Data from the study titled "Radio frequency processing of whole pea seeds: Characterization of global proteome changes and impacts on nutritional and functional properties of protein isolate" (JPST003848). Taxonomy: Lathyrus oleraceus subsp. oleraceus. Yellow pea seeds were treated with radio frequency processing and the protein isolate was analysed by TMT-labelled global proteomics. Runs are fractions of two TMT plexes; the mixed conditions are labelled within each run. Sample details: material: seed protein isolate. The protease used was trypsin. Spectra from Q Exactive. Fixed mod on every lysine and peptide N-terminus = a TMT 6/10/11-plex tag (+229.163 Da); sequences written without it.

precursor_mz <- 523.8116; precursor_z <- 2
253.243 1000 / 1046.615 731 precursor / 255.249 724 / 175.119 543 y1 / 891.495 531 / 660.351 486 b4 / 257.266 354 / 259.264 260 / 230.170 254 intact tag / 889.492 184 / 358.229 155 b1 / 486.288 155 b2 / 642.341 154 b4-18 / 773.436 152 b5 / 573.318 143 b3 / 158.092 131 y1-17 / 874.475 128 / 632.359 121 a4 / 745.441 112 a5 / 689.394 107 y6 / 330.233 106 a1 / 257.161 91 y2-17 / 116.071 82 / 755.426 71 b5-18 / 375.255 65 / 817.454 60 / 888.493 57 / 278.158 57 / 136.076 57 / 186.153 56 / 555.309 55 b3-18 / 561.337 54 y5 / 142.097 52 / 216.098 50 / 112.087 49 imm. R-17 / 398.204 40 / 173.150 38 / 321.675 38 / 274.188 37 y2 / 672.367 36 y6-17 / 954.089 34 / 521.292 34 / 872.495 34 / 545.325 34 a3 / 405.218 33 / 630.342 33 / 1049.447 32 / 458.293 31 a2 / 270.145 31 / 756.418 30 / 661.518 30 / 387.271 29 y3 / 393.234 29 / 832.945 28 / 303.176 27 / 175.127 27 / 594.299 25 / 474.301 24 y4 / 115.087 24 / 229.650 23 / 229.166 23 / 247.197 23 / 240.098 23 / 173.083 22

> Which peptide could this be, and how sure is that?
QQSSIVR
Match confidence: near certain, 99%

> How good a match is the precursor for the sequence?
Referenced to the computed m/z of 523.8114, the error is +0.3 ppm.

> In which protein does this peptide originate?
Ribosomal protein L15 (KIW84_053305, A0A9D4WQ37, Pisum sativum), residues 59 to 65.

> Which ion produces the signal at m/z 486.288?
For m/z 486.288, the assignment is b2: the first 2 residues (QQ), charge 1+.

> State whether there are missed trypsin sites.
Zero missed sites.